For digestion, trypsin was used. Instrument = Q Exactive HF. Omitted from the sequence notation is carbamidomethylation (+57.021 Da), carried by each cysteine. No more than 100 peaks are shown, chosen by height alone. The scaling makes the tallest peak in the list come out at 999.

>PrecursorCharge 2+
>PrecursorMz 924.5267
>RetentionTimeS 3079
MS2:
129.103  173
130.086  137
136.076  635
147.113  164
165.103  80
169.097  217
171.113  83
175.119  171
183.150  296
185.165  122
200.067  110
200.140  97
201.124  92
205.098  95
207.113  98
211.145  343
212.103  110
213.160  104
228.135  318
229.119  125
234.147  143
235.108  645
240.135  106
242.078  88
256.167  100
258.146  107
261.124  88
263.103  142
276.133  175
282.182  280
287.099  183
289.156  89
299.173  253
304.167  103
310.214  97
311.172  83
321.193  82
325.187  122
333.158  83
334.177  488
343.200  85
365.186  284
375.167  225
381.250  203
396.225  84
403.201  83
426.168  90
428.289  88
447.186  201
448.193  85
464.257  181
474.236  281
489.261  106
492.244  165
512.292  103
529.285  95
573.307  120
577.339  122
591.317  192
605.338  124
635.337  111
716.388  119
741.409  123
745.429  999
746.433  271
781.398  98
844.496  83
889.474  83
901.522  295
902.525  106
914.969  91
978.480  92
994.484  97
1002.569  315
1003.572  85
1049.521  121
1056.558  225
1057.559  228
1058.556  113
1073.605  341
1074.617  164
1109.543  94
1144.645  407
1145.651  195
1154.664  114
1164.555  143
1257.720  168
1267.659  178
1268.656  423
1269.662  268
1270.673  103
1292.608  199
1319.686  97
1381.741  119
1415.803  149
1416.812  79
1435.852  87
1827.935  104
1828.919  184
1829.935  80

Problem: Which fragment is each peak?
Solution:
| m/z | ion |
|---|---|
| 129.103 | y1-H2O |
| 130.086 | y1-NH3 |
| 136.076 | Y immonium |
| 147.113 | y1 |
| 207.113 | a2 |
| 234.147 | y2 |
| 235.108 | b2 |
| 240.135 | int(VSA-H2O) |
| 256.167 | int(AIA) |
| 258.146 | int(VSA) |
| 282.182 | int(PAL) |
| 325.187 | int(GVPA) |
| 334.177 | b3 |
| 343.200 | int(SAIA) |
| 365.186 | y3 |
| 381.250 | int(VPAL) |
| 464.257 | y4 |
| 512.292 | int(PALVM) |
| 573.307 | b6-H2O |
| 577.339 | y5 |
| 591.317 | b6 |
| 745.429 | y7 |
| 746.433 | y7 iso1 |
| 844.496 | y8 |
| 901.522 | y9 |
| 902.525 | y9 iso1 |
| 1002.569 | y10 |
| 1003.572 | y10 iso1 |
| 1073.605 | y11 |
| 1074.617 | y11 iso1 |
| 1144.645 | y12 |
| 1145.651 | y12 iso1 |
| 1257.720 | y13 |
| 1415.803 | y15 |
| 1416.812 | y15 iso1 |

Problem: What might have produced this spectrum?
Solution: YAVVSAIAATGVPALVMSK, probability 0.99